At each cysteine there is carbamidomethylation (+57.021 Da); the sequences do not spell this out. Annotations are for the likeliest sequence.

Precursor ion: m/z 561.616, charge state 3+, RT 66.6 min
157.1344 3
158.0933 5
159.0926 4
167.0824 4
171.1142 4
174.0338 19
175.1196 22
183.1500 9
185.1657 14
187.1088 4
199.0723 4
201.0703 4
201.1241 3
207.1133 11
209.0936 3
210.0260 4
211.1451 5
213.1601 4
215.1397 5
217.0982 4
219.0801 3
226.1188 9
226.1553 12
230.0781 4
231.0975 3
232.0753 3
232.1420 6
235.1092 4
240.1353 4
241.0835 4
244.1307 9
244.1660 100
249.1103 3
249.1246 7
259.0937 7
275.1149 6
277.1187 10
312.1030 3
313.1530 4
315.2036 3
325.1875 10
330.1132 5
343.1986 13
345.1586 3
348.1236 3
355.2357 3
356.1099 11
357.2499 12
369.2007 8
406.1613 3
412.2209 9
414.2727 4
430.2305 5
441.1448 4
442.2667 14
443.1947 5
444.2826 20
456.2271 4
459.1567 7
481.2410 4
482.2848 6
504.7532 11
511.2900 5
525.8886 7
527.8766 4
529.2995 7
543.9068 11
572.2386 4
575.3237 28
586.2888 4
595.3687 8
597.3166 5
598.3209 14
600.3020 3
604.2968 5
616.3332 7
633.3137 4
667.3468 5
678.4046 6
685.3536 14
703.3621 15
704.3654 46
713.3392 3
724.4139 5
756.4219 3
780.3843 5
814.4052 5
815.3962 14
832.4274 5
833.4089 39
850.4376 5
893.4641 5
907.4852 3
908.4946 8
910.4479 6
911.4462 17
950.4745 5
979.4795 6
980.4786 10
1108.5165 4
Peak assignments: y2 (244.1660), y3 (357.2499), y4 (444.2826), y5 (575.3237), y6 (704.3654), y7 (833.4089), y8 (980.4786), b2 (244.1307), b3 (343.1986), b4 (442.2667), b5 (529.2995), b6 (616.3332), b7 (703.3621), b8 (850.4376), b9 (979.4795), b10 (1108.5165), y2-H2O (226.1553), y7-H2O (815.3962), b2-H2O (226.1188), b3-H2O (325.1875), b5-H2O (511.2900), b6-H2O (598.3209), b7-H2O (685.3536), b8-H2O (832.4274), b9-H2O++ (481.2410), a3 (315.2036), a4 (414.2727), int. LP-CO (183.1500), int. VS (187.1088), int. MS-H2O (201.0703), int. SL (201.1241), int. SF-CO (207.1133), int. LP (211.1451), int. SF-H2O (217.0982), int. MS (219.0801), int. EE-CO (231.0975), int. SF (235.1092), int. EE-H2O (241.0835), int. FE-CO (249.1246), int. EE (259.0937), int. FE (277.1187), int. EMS-H2O (330.1132), int. EMS (348.1236), int. FEE (406.1613)
Assignment: DKVVSSSFEEMSLPK
Conf.: 0.99
PTMs: none
Molecular formula: C73H119N17O26S
Calculated mass: 1681.8233 Da
Source protein: Phosphoinositide phospholipase C (plc, I6PEB9)
Protein positions: 202-216
Organism: Chlamydomonas reinhardtii
Precursor neutral mass: 1681.826 Da
Stretches of unproven order: D1-K2, P14-K15

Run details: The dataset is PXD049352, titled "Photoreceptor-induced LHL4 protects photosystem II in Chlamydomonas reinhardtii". This sample is of Chlamydomonas reinhardtii origin. Proteolysis was carried out with trypsin. Acquisition instrument: Orbitrap Exploris 480.